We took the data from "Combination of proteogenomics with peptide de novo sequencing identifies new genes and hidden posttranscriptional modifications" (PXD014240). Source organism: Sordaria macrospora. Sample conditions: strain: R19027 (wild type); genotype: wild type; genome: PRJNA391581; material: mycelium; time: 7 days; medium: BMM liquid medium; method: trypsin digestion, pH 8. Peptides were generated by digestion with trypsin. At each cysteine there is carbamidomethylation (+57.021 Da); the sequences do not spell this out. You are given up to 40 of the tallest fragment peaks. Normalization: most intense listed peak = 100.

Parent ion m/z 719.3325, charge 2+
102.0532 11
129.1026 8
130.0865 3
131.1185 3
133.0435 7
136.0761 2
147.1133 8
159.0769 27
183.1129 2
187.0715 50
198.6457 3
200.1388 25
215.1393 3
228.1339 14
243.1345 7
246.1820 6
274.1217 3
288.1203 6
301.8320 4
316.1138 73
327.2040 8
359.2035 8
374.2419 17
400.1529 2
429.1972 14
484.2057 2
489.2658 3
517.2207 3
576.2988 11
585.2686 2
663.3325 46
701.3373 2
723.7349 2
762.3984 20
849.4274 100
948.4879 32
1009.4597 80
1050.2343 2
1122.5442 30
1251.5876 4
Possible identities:
1) DAELCSVSSDGAVK 99%
Mods: only the fixed ones
Molecular formula: C57H96N16O25S
Theoretical neutral mass: 1436.6453 Da
Error: +3.6 ppm
Explained intensity: 82%
Bond coverage: 11 of 13
Protein match: THO complex subunit 3 (SMACR_04264, A0A8S8ZPG3)
Residues: 99-112
Measured neutral mass: 1436.650 Da
Peaks accounted for:
y1	147.11
y2	246.18
y4	374.24
y5	489.27
y6	576.30
y7	663.33
y8	762.40
y9	849.43
y10	1009.46
y11	1122.54
y12	1251.59
b2	187.07
b3	316.11
b4	429.20
y1-H2O	129.10
y1-NH3	130.09
a2	159.08
a3	288.12
internal-EL-CO	215.14
internal-GAV	228.13
internal-EL	243.13
internal-LC	274.12
Imm-C(cam)	133.04